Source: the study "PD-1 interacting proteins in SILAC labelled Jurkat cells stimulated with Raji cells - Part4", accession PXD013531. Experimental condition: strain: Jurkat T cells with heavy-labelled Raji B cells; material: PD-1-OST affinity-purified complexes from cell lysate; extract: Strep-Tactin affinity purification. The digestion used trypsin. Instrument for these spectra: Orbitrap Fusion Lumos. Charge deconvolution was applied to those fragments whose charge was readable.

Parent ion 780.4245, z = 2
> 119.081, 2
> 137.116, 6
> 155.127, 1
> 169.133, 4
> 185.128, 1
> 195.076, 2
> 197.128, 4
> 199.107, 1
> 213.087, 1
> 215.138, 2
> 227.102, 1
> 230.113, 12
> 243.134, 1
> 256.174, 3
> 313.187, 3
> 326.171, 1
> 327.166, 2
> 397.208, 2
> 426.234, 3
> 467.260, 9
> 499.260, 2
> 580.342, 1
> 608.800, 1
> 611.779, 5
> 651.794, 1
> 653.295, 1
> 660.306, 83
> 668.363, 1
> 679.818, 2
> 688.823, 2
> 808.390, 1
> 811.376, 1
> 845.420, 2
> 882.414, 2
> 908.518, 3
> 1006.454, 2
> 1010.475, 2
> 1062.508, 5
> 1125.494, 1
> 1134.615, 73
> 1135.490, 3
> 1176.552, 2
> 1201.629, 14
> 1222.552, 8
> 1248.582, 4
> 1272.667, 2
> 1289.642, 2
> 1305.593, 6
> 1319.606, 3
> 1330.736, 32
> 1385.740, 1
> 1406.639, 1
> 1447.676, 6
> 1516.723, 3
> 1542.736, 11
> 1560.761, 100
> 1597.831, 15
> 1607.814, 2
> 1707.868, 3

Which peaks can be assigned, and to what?
185.128 y1+, 313.187 y2+, 467.260 y4+, 580.342 y5+, 908.518 y8+, 1134.615 y10+, 1330.736 y12+, 230.113 b2+, 327.166 b3+, 426.234 b4+, 213.087 b2-NH3+, 326.171 int(VPE), 668.363 int(PESQLL)

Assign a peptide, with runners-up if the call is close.
1. TQPVPESQLLPGQR(+10) (confident)

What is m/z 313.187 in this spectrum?
The annotation at m/z 313.187 is y2+, which stands for the last 2 residues (QR), charge 1+.

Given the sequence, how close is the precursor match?
Theoretical m/z 780.4244; mass error +0.1 ppm.

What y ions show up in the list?
y1, y2, y4, y5, y8, y10 and y12.